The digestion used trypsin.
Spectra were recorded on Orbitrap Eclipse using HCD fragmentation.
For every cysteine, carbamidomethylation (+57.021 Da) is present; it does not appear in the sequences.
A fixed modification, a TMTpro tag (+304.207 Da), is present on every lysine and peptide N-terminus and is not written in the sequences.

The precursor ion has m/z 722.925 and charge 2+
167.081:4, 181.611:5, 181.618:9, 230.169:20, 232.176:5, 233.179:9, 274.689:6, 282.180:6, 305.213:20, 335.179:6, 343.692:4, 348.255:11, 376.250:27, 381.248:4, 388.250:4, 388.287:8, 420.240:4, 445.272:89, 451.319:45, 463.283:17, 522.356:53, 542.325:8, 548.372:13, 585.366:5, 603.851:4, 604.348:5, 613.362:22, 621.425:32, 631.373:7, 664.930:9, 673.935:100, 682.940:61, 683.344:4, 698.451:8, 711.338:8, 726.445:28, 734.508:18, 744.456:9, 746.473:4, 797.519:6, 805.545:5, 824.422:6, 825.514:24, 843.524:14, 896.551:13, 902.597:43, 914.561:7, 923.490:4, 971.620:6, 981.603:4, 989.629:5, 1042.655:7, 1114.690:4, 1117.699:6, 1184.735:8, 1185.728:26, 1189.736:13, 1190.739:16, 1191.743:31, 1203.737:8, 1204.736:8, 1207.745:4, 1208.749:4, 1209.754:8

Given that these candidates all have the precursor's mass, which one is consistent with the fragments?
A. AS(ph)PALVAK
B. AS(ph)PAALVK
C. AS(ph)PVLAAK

A; AS(ph)PALVAK. Series b and y, matched ions: 10 for A, 6 for B and 6 for C.

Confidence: confident
What each peak is: {"internal-PAL": 282.180, "intact tag": 305.213, "a1": 348.255, "b1": 376.250, "internal-PALV": 381.248, "b2-H3PO4": 445.272, "y1": 451.319, "y2": 522.356, "b3-H3PO4": 542.325, "b4-H3PO4": 613.362, "y3": 621.425, "prec-H3PO4^2": 673.935, "a4": 683.344, "b4": 711.338, "b5-H3PO4": 726.445, "y4": 734.508, "y5": 805.545, "b5": 824.422, "b6-H3PO4": 825.514, "b7-H3PO4": 896.551, "y6": 902.597, "b6": 923.490, "y7-H3PO4": 971.620}